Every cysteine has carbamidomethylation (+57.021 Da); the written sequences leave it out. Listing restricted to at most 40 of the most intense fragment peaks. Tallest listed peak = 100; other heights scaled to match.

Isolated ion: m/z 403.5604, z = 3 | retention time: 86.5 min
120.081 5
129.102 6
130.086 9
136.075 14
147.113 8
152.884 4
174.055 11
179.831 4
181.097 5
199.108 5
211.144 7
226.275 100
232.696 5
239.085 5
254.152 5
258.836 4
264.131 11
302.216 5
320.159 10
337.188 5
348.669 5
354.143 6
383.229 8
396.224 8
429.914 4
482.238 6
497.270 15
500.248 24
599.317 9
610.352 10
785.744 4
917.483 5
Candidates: {"TPLANLVYW[+3.9949]K": "90%"}
Modifications: oxidation to kynurenine on W9
Formula: C58H89N13O15
Mass error: -0.6 ppm
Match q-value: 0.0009
Observed mass: 1207.659 Da
Fragment assignments: 129.102 = y1-H2O+ | 130.086 = y1-NH3+ | 136.075 = Imm-Y | 147.113 = y1+ | 181.097 = b2-H2O+ | 199.108 = b2+ | 320.159 = y2-NH3+ | 337.188 = y2+ | 383.229 = b4+ | 396.224 = PLAN internal | 482.238 = y3-H2O+ | 497.270 = b5+ | 500.248 = y3+ | 599.317 = y4+ | 610.352 = b6+

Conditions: Species in the dataset: Synechocystis sp. PCC 6803 and Chlamydomonas reinhardtii. Sample conditions: extract: co-immunoprecipitation eluate, in-gel trypsin digest. Proteins were digested with trypsin. Fragmentation type: HCD.